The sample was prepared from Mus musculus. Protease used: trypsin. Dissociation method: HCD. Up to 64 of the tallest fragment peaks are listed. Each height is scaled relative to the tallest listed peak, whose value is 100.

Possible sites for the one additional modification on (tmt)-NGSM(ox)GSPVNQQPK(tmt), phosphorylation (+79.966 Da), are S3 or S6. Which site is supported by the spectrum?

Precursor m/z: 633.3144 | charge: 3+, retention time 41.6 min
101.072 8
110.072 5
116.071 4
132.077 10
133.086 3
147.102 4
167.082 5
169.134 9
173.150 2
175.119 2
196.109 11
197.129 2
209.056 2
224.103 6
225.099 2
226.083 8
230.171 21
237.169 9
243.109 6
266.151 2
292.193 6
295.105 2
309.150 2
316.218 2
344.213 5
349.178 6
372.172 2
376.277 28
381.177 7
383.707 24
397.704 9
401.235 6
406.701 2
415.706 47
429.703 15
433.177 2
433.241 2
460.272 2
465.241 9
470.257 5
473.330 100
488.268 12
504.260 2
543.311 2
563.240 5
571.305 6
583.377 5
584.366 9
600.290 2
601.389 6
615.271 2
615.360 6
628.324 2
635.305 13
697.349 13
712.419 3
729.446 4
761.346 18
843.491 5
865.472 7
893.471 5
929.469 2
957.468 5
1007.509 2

There is a fit between b3 at 488.268 and b4 at 635.305 and S6, and none between b3 at 488.268 and b4 at 635.305 and S3. The peptide is (tmt)-NGSM(ox)GS(ph)PVNQQPK(tmt), with the modification on S6.

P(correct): 99%
Identified fragments:
376.277: y1
473.330: y2
237.169: y2²⁺
601.389: y3
729.446: y4
843.491: y5
344.213: b1
401.235: b2
488.268: b3
635.305: b4
583.377: y3-H2O
584.366: y3-NH3
712.419: y4-NH3
470.257: b3-H2O
571.305: b4-CH4SO
628.324: b5-CH4SO
761.346: b6-H3PO4
957.468: b8-H3PO4
316.218: a1
460.272: a3
169.134: internal PV-CO
197.129: internal PV
243.109: internal NQ
101.072: immonium Q
230.171: cleaved tag